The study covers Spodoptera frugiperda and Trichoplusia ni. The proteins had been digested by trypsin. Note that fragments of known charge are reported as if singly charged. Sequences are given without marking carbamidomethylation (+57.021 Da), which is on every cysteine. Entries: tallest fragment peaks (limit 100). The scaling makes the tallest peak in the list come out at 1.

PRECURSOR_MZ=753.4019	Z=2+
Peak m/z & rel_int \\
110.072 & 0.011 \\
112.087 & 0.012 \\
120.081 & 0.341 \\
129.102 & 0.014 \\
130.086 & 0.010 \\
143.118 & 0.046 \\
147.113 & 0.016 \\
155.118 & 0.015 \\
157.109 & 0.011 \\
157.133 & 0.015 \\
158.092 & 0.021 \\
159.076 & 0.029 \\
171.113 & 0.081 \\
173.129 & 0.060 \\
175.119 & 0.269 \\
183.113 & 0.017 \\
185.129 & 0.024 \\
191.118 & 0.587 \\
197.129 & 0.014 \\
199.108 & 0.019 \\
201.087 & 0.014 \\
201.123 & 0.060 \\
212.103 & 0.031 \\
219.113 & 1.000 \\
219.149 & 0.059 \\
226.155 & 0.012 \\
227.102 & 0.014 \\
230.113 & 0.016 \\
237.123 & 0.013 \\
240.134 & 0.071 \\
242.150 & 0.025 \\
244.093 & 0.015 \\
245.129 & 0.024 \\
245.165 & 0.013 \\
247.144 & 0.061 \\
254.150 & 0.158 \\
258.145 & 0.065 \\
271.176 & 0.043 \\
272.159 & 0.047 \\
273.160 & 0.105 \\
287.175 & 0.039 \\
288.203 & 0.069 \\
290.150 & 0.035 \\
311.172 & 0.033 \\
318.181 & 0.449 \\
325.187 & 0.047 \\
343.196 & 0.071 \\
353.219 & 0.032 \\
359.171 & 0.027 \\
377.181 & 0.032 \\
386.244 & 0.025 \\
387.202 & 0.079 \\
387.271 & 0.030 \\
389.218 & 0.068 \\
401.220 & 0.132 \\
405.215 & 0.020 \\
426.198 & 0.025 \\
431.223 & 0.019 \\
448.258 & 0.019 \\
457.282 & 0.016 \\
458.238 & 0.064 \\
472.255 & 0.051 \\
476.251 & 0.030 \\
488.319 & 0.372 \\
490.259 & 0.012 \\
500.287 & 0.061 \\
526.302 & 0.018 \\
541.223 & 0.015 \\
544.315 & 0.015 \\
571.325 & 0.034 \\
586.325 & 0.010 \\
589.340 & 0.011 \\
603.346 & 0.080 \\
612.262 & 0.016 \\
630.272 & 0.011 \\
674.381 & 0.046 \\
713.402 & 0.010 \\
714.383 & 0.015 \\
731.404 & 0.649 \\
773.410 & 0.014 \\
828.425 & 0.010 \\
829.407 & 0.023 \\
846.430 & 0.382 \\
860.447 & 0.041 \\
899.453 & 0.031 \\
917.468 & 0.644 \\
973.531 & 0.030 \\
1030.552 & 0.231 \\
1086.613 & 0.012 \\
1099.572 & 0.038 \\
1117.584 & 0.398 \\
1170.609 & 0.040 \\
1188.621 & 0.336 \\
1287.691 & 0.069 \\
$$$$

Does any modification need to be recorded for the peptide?
No reportable modification.

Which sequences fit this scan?
AFVASLADGADTVLR (99%)

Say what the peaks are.
112.087 [imm. R-NH3], 120.081 [imm. F], 143.118 [internal-VA-CO], 157.109 [y(1)-H2O], 157.133 [internal-LA-CO], 158.092 [y(1)-NH3], 159.076 [internal-AS], 171.113 [internal-VA], 173.129 [internal-SL-CO], 175.119 [y(1)], 183.113 [internal-SL-H2O], 185.129 [internal-LA], 191.118 [a(2)], 201.123 [internal-SL], 219.113 [b(2)], 219.149 [internal-FV-CO], 240.134 [internal-VAS-H2O], 244.093 [internal-ADG], 247.144 [internal-FV], 254.150 [internal-ASL-H2O], 258.145 [internal-VAS], 271.176 [y(2)-NH3], 272.159 [internal-ASL], 288.203 [y(2)], 318.181 [b(3)], 343.196 [internal-ASLA], 387.271 [y(3)], 389.218 [b(4)], 405.215 [internal-FVAS], 448.258 [a(5)], 458.238 [b(5)-H2O], 476.251 [b(5)], 488.319 [y(4)], 571.325 [b(6)-H2O], 586.325 [y(5)-NH3], 589.340 [b(6)], 603.346 [y(5)], 674.381 [y(6)], 714.383 [y(7)-NH3], 731.404 [y(7)], 828.425 [y(8)-H2O], 829.407 [y(8)-NH3], 846.430 [y(8)], 899.453 [y(9)-H2O], 917.468 [y(9)], 1030.552 [y(10)], 1099.572 [y(11)-H2O], 1117.584 [y(11)], 1170.609 [y(12)-H2O], 1188.621 [y(12)], 1287.691 [y(13)]

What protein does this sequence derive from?
Serine/threonine-protein kinase 10 isoform X1 (LOC118278555, A0A9R0F5H2, Spodoptera frugiperda), residues 1099 to 1113.